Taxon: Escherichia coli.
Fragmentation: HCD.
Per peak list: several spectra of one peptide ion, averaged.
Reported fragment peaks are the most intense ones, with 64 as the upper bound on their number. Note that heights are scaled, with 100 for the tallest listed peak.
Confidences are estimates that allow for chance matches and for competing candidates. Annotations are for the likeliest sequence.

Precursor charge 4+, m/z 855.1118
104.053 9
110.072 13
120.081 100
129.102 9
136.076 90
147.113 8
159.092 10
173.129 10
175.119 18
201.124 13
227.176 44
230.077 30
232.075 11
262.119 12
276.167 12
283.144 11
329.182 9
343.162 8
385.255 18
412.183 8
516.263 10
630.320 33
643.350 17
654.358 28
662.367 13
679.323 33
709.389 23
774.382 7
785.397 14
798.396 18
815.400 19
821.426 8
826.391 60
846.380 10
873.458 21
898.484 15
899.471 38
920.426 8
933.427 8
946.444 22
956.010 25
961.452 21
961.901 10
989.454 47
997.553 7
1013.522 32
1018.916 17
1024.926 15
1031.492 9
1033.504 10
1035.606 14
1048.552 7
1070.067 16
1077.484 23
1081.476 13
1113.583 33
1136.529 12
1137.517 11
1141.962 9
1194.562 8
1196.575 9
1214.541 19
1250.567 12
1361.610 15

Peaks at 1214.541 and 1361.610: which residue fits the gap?
Gap: 147.069 | Match: phenylalanine (F) | Residue mass: 147.068

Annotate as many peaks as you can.
Imm-M (104.053), Imm-H (110.072), Imm-F (120.081), Imm-Y (136.076), y(1) (175.119), int AC(+57.02) (232.075), int FN (262.119), y(2) (276.167), int GQP (283.144), b(4) (516.263), y(5) (630.320), b(5) (679.323), a(6) (798.396), y(7) (815.400), b(6) (826.391), y(14)++ (846.380), y(8) (946.444), a(7) (961.452), b(7) (989.454), y(17)++ (1018.916), y(9) (1077.484), b(8) (1136.529), b(8) isotope (1137.517), y(10) (1214.541), b(9) (1250.567), y(11) (1361.610)

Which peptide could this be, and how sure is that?
RMEVYFYFNMDDDAC(+57.02)VFHMMGQPQETR (confident)

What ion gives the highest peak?
Assignment for m/z 120.081: Imm-F, i.e. the immonium ion of phenylalanine.

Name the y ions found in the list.
y1, y2, y5, y7, y8, y9, y10, y11, y14 and y17.

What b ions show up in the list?
b4, b5, b6, b7, b8 and b9.

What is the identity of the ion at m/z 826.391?
mz=826.391; ion=b(6); description=the first 6 residues (RMEVYF), charge 1+